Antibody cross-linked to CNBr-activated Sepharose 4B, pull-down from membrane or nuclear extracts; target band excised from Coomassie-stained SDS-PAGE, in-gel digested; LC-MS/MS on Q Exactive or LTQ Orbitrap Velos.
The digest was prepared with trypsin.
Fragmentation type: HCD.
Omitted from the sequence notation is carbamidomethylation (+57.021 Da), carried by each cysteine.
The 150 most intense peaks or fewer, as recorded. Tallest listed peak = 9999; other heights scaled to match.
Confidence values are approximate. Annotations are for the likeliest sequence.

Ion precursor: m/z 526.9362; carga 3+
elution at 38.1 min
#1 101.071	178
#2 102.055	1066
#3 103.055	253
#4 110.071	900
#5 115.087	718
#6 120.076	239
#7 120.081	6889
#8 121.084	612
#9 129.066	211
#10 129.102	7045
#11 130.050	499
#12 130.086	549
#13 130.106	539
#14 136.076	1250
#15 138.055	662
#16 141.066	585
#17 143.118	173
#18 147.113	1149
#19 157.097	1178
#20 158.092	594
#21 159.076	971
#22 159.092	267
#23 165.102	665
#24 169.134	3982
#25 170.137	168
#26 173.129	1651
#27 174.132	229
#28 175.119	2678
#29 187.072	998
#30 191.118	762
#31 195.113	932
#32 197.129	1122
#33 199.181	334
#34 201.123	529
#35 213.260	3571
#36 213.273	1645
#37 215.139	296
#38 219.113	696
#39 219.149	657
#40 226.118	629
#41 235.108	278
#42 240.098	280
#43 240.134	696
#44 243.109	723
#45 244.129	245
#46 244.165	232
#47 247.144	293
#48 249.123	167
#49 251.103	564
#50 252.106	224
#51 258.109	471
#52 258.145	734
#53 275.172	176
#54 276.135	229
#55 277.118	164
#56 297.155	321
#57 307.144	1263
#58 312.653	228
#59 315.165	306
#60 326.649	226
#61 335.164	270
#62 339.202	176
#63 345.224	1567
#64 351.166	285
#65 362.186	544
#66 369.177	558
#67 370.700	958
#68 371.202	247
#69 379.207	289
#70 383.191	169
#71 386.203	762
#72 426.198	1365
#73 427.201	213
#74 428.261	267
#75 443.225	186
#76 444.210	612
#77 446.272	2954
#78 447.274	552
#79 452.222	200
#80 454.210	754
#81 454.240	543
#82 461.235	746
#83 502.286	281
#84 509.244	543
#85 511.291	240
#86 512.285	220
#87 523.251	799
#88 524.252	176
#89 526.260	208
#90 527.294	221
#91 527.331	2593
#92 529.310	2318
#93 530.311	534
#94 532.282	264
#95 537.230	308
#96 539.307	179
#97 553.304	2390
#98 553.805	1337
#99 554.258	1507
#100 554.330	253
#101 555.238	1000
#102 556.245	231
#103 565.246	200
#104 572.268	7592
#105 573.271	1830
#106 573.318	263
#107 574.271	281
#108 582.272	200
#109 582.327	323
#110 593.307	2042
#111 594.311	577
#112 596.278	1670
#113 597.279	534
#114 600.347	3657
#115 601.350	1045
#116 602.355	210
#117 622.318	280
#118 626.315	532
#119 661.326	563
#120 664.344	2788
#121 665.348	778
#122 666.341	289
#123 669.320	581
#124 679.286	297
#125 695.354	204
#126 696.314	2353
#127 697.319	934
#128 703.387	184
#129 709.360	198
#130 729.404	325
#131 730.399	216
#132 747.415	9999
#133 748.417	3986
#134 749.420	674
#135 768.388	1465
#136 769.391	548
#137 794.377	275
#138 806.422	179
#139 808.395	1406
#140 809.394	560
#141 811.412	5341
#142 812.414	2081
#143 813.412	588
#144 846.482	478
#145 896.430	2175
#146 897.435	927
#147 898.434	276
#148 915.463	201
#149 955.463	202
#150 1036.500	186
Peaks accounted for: y1 +R at 175.119, y3 +GL at 345.224, y4 +T at 446.272, y5 +M(+15.99) at 593.307, y5++ at 297.155, y6 +A at 664.344, y7 +F at 811.412, b2 +GE at 187.072, b3 +K at 315.165, b4 +E at 444.210, b5 +Q at 572.268, b6 +P at 669.320, b6++ at 335.164, b7 +V at 768.388, b8 +F at 915.463, y1-NH3 at 158.092, y4-H2O at 428.261, y5-CH4SO at 529.310, y6-CH4SO at 600.347, y7-CH4SO at 747.415, y8-CH4SO at 846.482, b4-H2O at 426.198, b5-H2O at 554.258, b5-NH3 at 555.238, b6-NH3++ at 326.649, a2 at 159.076, int KEQ at 386.203, imm. Q at 101.071, imm. E at 102.055, imm. F at 120.081, imm. F isotope at 121.084, b4-H2O isotope at 427.201, y4 isotope at 447.274, y5-CH4SO isotope at 530.311, b5-NH3 isotope at 556.245, b5 isotope at 573.271, b5 2nd isotope at 574.271, y5 isotope at 594.311, y6-CH4SO isotope at 601.350, y6-CH4SO 2nd isotope at 602.355, y6 isotope at 665.348, y7-CH4SO isotope at 748.417, y7-CH4SO 2nd isotope at 749.420, b7 isotope at 769.391, y7 isotope at 812.414, y7 2nd isotope at 813.412
Peptide: GEKEQPVFAM(+15.99)TGLR (prob. 99%)
PTMs: oxidation on M10
Molecular formula: C68H111N19O22S
Precursor error: -0.3 ppm
Cleavages seen: 11 of 13
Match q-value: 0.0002